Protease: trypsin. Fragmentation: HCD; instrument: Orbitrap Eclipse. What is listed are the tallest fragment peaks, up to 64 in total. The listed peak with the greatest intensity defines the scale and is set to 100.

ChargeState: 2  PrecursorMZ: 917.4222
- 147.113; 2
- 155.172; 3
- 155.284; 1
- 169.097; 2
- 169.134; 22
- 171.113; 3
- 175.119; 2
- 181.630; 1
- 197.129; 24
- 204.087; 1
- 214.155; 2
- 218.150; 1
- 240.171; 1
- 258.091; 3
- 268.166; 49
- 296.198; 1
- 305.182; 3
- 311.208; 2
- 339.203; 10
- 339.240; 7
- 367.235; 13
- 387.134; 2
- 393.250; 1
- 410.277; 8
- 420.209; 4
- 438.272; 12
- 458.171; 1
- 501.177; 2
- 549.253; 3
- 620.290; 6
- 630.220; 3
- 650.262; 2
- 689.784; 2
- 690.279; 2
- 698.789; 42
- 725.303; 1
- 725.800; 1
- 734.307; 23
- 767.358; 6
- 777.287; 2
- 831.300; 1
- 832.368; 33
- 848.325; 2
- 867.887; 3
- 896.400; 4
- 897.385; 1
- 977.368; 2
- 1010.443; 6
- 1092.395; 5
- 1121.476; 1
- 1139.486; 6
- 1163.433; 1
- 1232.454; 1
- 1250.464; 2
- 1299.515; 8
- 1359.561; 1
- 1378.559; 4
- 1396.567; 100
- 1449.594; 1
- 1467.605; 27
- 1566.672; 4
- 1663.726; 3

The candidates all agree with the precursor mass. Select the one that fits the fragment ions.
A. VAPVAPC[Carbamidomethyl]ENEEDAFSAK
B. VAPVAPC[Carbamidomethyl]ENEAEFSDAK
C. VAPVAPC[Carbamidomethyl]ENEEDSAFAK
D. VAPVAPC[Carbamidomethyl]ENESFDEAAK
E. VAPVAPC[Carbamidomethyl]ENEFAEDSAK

Final answer: E, VAPVAPC[Carbamidomethyl]ENEFAEDSAK. Matched ions (b and y): 21 for A, 21 for B, 20 for C, 20 for D and 24 for E.

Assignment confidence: very strong
Explained peaks: 147.113 (y1), 218.150 (y2), 305.182 (y3), 420.209 (y4), 549.253 (y5), 620.290 (y6), 767.358 (y7), 896.400 (y8), 1010.443 (y9), 1139.486 (y10), 1299.515 (y11), 650.262 (y11^2), 1396.567 (y12), 698.789 (y12^2), 1467.605 (y13), 734.307 (y13^2), 1566.672 (y14), 1663.726 (y15), 832.368 (y15^2), 867.887 (y16^2), 171.113 (b2), 268.166 (b3), 367.235 (b4), 438.272 (b5), 1121.476 (y10-H2O), 1378.559 (y12-H2O), 689.784 (y12-H2O^2), 690.279 (y12-NH3^2), 1449.594 (y13-H2O), 725.303 (y13-H2O^2), 725.800 (y13-NH3^2), 240.171 (a3), 339.240 (a4), 410.277 (a5), 169.097 (int(AP)), 169.134 (int(PV-CO)), 197.129 (int(PV)), 258.091 (int(PC[Carbamidomethyl])), 339.203 (int(APVA)), 387.134 (int(PC[Carbamidomethyl]E)), 458.171 (int(APC[Carbamidomethyl]E)), 501.177 (int(PC[Carbamidomethyl]EN)), 630.220 (int(PC[Carbamidomethyl]ENE)), 777.287 (int(PC[Carbamidomethyl]ENEF))